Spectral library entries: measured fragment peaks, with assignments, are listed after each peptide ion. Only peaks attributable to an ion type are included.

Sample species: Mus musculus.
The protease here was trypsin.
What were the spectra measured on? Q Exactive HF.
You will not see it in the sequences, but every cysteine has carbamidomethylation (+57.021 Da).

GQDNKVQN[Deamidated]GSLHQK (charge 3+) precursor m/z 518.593
[101.071,24%] = Imm-Q
[110.072,26%] = Imm-H
[129.102,74%] = y1-18
[169.061,82%] = b2-17
[186.087,83%] = b2
[257.160,21%] = y2-18
[258.145,27%] = y2-17
[275.171,26%] = y2
[335.187,19%] = y6(2+)
[358.172,15%] = int. DNK
[412.230,38%] = y3
[447.725,18%] = y8-18(2+)
[448.217,24%] = y8-17(2+)
[457.240,30%] = int. DNKV
[570.312,18%] = y10(2+)
[627.333,21%] = y11(2+)
[642.321,23%] = b6
[669.368,55%] = y6
[676.336,24%] = y12-17(2+)
[684.846,68%] = y12(2+)
[740.363,18%] = y13-17(2+)
[784.394,100%] = y7
[895.427,48%] = y8-17
[912.451,21%] = y8
[1011.523,25%] = y9
Confidence: confident

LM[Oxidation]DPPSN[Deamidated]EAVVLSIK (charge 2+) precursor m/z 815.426
[129.103,5%] = y1-18
[147.113,6%] = y1
[185.092,12%] = int. PS
[197.128,5%] = b2-64
[261.127,27%] = b2
[263.069,13%] = int. M[Oxidation]D
[312.155,5%] = b3-64
[347.229,6%] = y3
[376.153,39%] = b3
[397.171,14%] = int. DPPS
[460.313,6%] = y4
[559.382,6%] = y5
[579.326,14%] = y11(2+)
[627.852,100%] = y12(2+)
[658.446,4%] = y6
[685.368,5%] = y13(2+)
[858.527,7%] = y8
[973.554,5%] = y9
[1060.583,6%] = y10
[1157.643,31%] = y11
[1254.705,49%] = y12
[1369.720,14%] = y13
Confidence: confident